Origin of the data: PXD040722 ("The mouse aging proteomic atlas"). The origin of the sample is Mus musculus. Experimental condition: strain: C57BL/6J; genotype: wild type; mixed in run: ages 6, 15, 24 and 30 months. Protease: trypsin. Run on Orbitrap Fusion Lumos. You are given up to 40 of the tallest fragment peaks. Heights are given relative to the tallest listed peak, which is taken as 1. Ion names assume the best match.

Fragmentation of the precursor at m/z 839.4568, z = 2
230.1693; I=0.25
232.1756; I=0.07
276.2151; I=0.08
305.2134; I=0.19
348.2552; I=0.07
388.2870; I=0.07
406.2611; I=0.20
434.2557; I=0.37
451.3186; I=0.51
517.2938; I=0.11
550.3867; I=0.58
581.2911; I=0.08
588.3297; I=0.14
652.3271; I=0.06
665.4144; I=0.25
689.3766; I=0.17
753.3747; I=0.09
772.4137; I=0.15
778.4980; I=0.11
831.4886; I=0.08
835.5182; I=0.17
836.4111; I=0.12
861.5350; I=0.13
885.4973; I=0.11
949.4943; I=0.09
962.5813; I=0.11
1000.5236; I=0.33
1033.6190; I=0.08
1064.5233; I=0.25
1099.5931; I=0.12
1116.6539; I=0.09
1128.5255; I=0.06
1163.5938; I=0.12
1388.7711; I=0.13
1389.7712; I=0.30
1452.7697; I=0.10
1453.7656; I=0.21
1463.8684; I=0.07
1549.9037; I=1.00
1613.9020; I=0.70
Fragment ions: 305.2134 is whole tag, 406.2611 is a1, 434.2557 is b1, 451.3186 is y1, 517.2938 is b2-CH4SO, 550.3867 is y2, 581.2911 is b2, 588.3297 is b3-CH4SO, 652.3271 is b3, 665.4144 is y3, 689.3766 is b4-CH4SO, 753.3747 is b4, 778.4980 is y4, 836.4111 is b5-CH4SO, 861.5350 is y5-CH4SO, 949.4943 is b6-CH4SO, 962.5813 is y6-CH4SO, 1033.6190 is y7-CH4SO, 1064.5233 is b7-CH4SO, 1128.5255 is b7, 1163.5938 is b8-CH4SO
Candidates:
1. (+304.21)-EM(+15.99)ATM(+15.99)IDVK(+304.21) - 99%
PTMs: a TMTpro tag on the N-terminus, oxidation on M2, oxidation on M5 and a TMTpro tag on K9
Formula: C59[13C]14H126N12[15N]4O23S2
Theoretical neutral mass: 1676.8974 Da
Explained intensity: 48%
Bonds covered: 8 of 8
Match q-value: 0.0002
Observed mass: 1676.899 Da